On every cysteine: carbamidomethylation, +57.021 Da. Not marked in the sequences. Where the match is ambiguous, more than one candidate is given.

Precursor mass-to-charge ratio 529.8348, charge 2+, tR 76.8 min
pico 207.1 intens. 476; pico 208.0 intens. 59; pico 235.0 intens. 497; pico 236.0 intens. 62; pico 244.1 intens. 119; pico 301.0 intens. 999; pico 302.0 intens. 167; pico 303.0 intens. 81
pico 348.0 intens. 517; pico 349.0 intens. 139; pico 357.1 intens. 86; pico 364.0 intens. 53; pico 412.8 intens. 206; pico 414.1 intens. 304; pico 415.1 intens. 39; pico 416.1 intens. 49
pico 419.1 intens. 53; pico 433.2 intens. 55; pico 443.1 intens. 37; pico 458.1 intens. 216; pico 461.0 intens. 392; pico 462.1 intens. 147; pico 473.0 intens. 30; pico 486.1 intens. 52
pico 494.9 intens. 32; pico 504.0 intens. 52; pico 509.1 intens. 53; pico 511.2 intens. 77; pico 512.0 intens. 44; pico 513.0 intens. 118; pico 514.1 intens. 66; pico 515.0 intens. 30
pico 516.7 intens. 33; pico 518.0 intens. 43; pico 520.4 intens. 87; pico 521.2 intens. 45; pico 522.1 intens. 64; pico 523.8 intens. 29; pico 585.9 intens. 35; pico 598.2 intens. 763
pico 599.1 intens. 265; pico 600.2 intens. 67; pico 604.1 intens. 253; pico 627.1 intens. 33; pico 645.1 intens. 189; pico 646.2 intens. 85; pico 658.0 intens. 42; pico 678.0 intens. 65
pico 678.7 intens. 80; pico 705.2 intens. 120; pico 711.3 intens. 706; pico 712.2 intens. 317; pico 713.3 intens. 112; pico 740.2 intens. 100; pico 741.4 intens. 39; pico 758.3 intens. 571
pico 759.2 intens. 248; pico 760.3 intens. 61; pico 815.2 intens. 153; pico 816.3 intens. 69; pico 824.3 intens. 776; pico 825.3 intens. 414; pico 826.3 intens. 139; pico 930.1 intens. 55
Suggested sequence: SFLLALLGPK
Chance of being right: 99%
Modifications: none
Calculated monoisotopic mass: 1057.6536 Da
Matched intensity: 71%
Bond coverage: 7 of 9
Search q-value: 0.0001
Neutral mass: 1057.655 Da
Stretches of unproven order: A5-L6, P9-K10
Ion assignments: 301.0 = y3, 824.3 = y8, 598.2 = y6, 711.3 = y7, 758.3 = b7, 348.0 = b3, 235.0 = b2, 825.3 = y8 isotope, 461.0 = b4, 712.2 = y7 isotope, 414.1 = y4, 599.1 = y6 isotope, 759.2 = b7 isotope, 412.8 = y8^2, 645.1 = b6, 815.2 = b8, 462.1 = b4 isotope, 244.1 = y2, 740.2 = b7-H2O, 646.2 = b6 isotope, 816.3 = b8 isotope, 509.1 = y5-H2O, 486.1 = y9^2, 415.1 = y4 isotope, 741.4 = b7-H2O isotope, 443.1 = b4-H2O

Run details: Protease used: trypsin. Fragmentation | CID. Low-resolution MS/MS; allow 0.5 m/z on fragment masses.